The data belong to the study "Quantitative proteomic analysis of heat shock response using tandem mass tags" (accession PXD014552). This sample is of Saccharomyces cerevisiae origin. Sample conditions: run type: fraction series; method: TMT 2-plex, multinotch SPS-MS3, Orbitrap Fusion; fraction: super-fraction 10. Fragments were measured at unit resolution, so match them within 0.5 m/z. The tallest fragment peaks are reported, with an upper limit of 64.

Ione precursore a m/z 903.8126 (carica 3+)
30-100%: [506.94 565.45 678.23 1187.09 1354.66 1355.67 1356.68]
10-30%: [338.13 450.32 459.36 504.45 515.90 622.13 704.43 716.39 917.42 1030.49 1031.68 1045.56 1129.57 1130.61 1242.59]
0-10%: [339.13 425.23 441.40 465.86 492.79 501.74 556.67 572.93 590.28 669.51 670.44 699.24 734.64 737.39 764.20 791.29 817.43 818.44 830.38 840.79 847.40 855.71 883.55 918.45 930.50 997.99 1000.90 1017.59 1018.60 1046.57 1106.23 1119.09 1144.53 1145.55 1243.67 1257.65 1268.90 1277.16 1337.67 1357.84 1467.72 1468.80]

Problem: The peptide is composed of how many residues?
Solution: It has 21 residues.

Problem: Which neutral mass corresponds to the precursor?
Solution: 2708.416 Da, the result of (m/z minus 1.00728) times 3.

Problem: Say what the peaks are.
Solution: 338.13 [y(2) +YR], 590.28 [y(4) +HD], 704.43 [y(5) +N], 817.43 [y(6) +L], 930.50 [y(7) +L], 465.86 [y(7)++], 1045.56 [y(8) +D], 1144.53 [y(9) +V], 572.93 [y(9)++], 1257.65 [y(10) +I], 1354.66 [y(11) +P], 1467.72 [y(12) +L], 734.64 [y(12)++], 791.29 [y(13)++ +L], 840.79 [y(14)++ +V], 504.45 [b(2) +(tmt)-NC(cam)], 716.39 [b(4) +PD], 830.38 [b(5) +N], 917.42 [b(6) +S], 459.36 [b(6)++], 1030.49 [b(7) +I], 515.90 [b(7)++], 1129.57 [b(8) +V], 565.45 [b(8)++], 1242.59 [b(9) +L], 1355.67 [b(10) +L], 1187.09 [b(19)++], 699.24 [b(4)-NH3], 678.23 [y(11)++ or b(10)++], 818.44 [y(6) 13C], 918.45 [b(6) 13C], 1031.68 [b(7) 13C], 1046.57 [y(8) 13C], 1130.61 [b(8) 13C], 1145.55 [y(9) 13C], 1243.67 [b(9) 13C], 1356.68 [b(10) 13C], 1468.80 [y(12) 13C]

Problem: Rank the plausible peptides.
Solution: (tmt)-NC(cam)PDNSIVLLPIVDLLNHDYR, probability 0.99

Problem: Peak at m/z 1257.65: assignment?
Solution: The ion y(10) accounts for m/z 1257.65: the last 10 residues (IVDLLNHDYR), charge 1+.